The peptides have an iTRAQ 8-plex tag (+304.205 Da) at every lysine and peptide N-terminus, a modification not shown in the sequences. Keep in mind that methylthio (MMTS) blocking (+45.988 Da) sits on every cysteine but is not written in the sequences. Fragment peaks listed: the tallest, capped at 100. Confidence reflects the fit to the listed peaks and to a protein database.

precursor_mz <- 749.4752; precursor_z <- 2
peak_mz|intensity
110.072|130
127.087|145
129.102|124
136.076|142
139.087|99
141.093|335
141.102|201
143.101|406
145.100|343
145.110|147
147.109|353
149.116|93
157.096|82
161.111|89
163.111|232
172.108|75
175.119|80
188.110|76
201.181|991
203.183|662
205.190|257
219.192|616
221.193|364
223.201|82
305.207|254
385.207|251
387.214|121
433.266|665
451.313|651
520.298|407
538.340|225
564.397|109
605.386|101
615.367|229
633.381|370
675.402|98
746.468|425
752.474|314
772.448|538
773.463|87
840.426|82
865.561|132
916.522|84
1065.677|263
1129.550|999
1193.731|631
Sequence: QSLISTLK 99%
Modified residues: only the fixed ones; Elemental formula: C53[13C]14H120N16[15N]2O19; Theoretical neutral mass: 1496.9388 Da; Share of listed intensity explained: 30%; Cleavages seen: 6 of 7; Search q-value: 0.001; Organism: Trichinella pseudospiralis; Measured neutral mass: 1496.936 Da; Order not fixed by the main ion series: S5-T6
Identified fragments: 305.207: cleaved tag; 433.266: b1; 451.313: y1; 520.298: b2; 564.397: y2; 605.386: a3; 615.367: b3-H2O; 633.381: b3; 746.468: b4; 752.474: y4; 865.561: y5; 916.522: b6-H2O; 1065.677: y7

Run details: The sample was obtained from Trichinella pseudospiralis. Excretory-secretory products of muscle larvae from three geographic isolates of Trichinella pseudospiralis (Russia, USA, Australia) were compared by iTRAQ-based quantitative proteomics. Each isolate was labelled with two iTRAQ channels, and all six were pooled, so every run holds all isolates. Sample details: material: excretory-secretory products of muscle larvae; time: muscle larva stage; isolates mixed: USA, Australia, Russia (2 channels each). The proteins were cleaved with trypsin. These spectra were measured on Q Exactive.